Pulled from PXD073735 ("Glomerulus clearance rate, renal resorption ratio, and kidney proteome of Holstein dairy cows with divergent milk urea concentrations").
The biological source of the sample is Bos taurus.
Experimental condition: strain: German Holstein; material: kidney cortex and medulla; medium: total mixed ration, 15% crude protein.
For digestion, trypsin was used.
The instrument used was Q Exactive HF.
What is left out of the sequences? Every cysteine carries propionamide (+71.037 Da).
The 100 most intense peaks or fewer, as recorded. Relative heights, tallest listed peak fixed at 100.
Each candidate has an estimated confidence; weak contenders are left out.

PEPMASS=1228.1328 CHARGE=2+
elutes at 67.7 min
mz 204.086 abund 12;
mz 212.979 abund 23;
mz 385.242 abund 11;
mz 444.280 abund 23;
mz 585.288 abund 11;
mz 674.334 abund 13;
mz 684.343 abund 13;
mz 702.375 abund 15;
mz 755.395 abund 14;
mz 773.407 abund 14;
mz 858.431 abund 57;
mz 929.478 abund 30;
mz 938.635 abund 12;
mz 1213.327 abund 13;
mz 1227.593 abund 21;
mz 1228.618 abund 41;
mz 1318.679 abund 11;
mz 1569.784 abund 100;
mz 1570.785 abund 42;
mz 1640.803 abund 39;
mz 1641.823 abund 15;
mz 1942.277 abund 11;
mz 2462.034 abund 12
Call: AIVTTDTLAPEVESVAPE[+14.0157]CPSLK (0.40)
Interpreted peaks:
385.242  b4
444.280  y4
684.343  b7-H2O
702.375  b7
858.431  y7
929.478  y8
1569.784  y14
1570.785  y14 M+1
1640.803  y15